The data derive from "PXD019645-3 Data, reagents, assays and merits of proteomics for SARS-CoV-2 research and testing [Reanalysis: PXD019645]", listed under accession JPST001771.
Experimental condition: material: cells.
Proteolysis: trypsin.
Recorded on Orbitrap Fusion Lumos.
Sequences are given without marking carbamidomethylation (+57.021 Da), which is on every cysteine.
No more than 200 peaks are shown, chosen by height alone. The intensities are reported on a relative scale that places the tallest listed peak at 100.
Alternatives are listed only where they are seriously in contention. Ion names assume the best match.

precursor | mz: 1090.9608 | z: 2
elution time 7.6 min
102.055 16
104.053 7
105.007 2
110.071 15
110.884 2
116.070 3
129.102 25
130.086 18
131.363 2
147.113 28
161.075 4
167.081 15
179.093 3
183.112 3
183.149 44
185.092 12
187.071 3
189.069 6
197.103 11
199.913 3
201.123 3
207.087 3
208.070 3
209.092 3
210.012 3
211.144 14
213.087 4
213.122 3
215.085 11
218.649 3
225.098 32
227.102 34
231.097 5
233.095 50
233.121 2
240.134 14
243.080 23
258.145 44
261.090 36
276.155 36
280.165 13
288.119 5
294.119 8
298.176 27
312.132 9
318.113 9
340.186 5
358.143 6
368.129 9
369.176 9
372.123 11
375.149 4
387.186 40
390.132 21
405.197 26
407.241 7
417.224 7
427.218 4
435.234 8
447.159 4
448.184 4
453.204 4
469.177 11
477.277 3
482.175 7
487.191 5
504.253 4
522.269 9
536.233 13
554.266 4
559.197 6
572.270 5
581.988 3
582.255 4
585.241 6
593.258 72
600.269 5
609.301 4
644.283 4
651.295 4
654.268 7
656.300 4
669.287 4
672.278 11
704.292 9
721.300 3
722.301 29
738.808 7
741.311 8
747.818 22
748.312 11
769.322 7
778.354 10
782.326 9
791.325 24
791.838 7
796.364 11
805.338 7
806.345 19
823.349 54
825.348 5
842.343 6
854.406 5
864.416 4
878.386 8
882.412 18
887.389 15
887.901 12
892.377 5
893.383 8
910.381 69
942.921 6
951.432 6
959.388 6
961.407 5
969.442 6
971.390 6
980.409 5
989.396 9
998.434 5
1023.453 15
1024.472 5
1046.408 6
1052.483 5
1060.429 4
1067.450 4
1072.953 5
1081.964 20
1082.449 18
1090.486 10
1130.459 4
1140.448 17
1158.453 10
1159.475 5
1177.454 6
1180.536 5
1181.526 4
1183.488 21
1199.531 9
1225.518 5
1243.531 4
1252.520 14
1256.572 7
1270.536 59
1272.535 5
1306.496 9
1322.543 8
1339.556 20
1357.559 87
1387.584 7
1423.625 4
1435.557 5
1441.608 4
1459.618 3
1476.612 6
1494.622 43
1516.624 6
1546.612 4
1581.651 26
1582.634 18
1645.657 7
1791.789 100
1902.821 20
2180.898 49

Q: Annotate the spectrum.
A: y1 +K at 147.113, y2 +E at 276.155, y3 +E at 405.197, y4 +M at 536.233, y5 +G at 593.258, y6 +E at 722.301, y7 +T at 823.349, y8 +S at 910.381, y10 +CL at 1183.488, y11 +S at 1270.536, y12 +S at 1357.559, y13 +H at 1494.622, y13++ at 747.818, y14 +S at 1581.651, y14++ at 791.325, y16 +PI at 1791.789, b2 +EM at 261.090, b3 +E at 390.132, b5 +PI at 600.269, b10 at 1158.453, b13 +LST at 1459.618, y1-H2O at 129.102, y1-NH3 at 130.086, y2-H2O at 258.145, y3-H2O at 387.186, y6-H2O at 704.292, y7-H2O at 805.338, y8-H2O at 892.377, y11-H2O at 1252.520, y12-H2O at 1339.556, y13-H2O at 1476.612, y13-H2O++ at 738.808, y14-H2O++ at 782.326, y16-H2O++ at 887.389, y17-H2O at 1902.821, b2-H2O at 243.080, b3-H2O at 372.123, b4-H2O at 469.177, b5-H2O at 582.255, b6-H2O at 669.287, b7-H2O at 806.345, b8-H2O at 893.383, b9-H2O at 980.409, b10-H2O at 1140.448, b13-H2O at 1441.608, b13-H2O++ at 721.300, a1 at 102.055, a2 at 233.095, a5 at 572.270, a10 at 1130.459, precursor-NH3++ at 1082.449, precursor at 2180.898, int GM-CO at 161.075, int IS-H2O at 183.112, int PI-CO at 183.149, int EG at 187.071, int GM at 189.069, int SH-CO at 197.103, int IS at 201.123, int SH-H2O at 207.087, int EP-H2O at 209.092, int PI at 211.144, int TE-H2O at 213.087, int SH at 225.098, int EP at 227.102, int TE at 231.097, int PIS-H2O at 280.165, int TEG at 288.119, int SHS-H2O at 294.119, int PIS at 298.176, int SHS at 312.132, int EGM at 318.113, int EPI at 340.186, int MEP at 358.143, int STEG at 375.149, int EPIS at 427.218, int PISH at 435.234, int SSCL at 448.184, int PISHS at 522.269, int PISHSS at 609.301, imm M at 104.053, imm H at 110.071

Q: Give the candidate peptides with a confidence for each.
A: EMEPISHSSCLSTEGMEEK
Match probability: 0.99

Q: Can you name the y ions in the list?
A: y1, y2, y3, y4, y5, y6, y7, y8, y10, y11, y12, y13, y14 and y16.